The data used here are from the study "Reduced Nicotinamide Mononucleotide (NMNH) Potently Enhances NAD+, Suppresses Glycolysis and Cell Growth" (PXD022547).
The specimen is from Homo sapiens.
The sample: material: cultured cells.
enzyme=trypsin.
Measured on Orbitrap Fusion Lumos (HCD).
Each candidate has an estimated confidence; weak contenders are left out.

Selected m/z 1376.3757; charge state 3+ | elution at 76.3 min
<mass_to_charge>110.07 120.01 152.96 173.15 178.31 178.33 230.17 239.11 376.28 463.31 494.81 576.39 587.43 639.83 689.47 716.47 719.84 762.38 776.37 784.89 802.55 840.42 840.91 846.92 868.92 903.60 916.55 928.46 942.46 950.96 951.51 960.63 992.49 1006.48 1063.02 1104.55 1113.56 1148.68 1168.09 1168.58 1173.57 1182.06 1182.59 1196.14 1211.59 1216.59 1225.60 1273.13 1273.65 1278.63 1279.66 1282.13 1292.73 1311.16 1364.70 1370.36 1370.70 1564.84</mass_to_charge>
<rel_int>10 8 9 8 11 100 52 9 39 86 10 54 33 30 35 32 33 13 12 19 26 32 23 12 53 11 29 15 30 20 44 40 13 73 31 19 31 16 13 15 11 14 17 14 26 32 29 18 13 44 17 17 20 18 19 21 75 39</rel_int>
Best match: (+229.16)-K(+229.16)EAESC(+57.02)DC(+57.02)LQGFQLTHSLGGGTGSGMGTLLISK(+229.16)
Posterior probability: 0.75
Alternative assignments: (+229.16)-K(+229.16)EAESC(+57.02)DC(+57.02)LQGFQLTHSLGGGTGSGMGTLLLSK(+229.16) - 0.20
Identified fragments (best match): y1+ at 376.28, y2+ at 463.31, y3+ at 576.39, y4+ at 689.47, y5+ at 802.55, y6+ at 903.60, y7+ at 960.63, y9+ at 1148.68, y11+ at 1292.73, y15+ at 1564.84, y18++ at 951.51, y22++ at 1196.14, b1+ at 587.43, b2+ at 716.47, b4+ at 916.55, b7+ at 1278.63, b7++ at 639.83, b8++ at 719.84, b9++ at 776.37, b10++ at 840.42, b11++ at 868.92, b12++ at 942.46, b13++ at 1006.48, b14++ at 1063.02, b15++ at 1113.56, b16++ at 1182.06, b17++ at 1225.60, b18++ at 1282.13, y24-H2O++ at 1279.66, b15-H2O++ at 1104.55, b16-NH3++ at 1173.57, b17-H2O++ at 1216.59, b18-H2O++ at 1273.13, b18-NH3++ at 1273.65, prec-H2O+++ at 1370.36, prec-NH3+++ at 1370.70, internal-TH at 239.11, imm(H) at 110.07, intact tag at 230.17